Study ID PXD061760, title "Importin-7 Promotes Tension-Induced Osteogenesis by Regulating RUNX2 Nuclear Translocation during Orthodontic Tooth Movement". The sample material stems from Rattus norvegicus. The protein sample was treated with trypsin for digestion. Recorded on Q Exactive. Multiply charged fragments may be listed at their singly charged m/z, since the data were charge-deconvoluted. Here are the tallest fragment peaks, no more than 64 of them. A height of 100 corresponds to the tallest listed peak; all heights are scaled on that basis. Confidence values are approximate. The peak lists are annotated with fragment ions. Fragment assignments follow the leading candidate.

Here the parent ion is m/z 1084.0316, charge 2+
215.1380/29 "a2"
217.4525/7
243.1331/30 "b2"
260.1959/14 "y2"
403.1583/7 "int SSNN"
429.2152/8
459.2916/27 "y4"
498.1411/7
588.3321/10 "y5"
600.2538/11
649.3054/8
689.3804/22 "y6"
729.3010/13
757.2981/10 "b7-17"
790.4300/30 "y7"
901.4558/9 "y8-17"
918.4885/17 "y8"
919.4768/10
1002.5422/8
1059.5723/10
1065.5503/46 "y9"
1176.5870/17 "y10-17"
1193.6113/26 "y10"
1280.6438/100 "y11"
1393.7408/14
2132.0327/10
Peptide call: LEESSNNLSQFQTTEAQLK
ID confidence: 99%
Could also be: none
Modified residues: none | Explained intensity: 79% | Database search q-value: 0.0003 | Neutral mass: 2166.049 Da